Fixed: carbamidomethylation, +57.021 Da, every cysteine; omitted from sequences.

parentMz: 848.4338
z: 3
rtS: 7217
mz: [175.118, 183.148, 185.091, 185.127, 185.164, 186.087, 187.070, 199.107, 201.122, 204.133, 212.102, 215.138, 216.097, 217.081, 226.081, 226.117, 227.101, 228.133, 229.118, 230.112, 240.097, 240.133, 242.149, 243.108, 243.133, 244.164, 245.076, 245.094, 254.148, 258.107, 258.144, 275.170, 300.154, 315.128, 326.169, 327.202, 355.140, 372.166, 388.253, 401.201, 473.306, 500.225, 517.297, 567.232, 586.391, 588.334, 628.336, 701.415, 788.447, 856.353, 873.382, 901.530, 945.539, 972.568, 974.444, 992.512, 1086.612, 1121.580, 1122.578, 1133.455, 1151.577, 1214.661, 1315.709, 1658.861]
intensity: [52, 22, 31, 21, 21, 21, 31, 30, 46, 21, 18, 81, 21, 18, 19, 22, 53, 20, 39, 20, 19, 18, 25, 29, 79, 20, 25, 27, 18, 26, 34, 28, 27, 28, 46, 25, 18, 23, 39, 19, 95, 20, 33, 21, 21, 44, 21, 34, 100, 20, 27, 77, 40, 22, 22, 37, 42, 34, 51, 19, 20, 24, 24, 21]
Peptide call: WGQQSTNALNQTQNALSLAEIQK [secure, 99%]
Elemental formula: C108H175N33O38 | Intensity explained: 31% | Source protein: GRB10 interacting GYF protein 2 (GIGYF2, A0A671Z0I3) | Organism: Sparus aurata | Precursor neutral mass: 2542.280 Da | Residues the ladder does not order: W1-Q3, S5-A8, L9-Q11, Q22-K23
Fragment matches: y2 at 275.170 | y3 at 388.253 | y4 at 517.297 | y5 at 588.334 | y6 at 701.415 | y7 at 788.447 | y8 at 901.530 | y9 at 972.568 | y10 at 1086.612 | y11 at 1214.661 | y12 at 1315.709 | b3 at 372.166 | b4 at 500.225 | b8 at 873.382 | y2-NH3 at 258.144 | b3-NH3 at 355.140 | b8-NH3 at 856.353 | int. SLAE at 401.201

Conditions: Source organism: Sparus aurata. Experimental condition: material: skin mucus; treatment: hypoxia. Protease for the digest: trypsin. Note that the instrument was Q Exactive.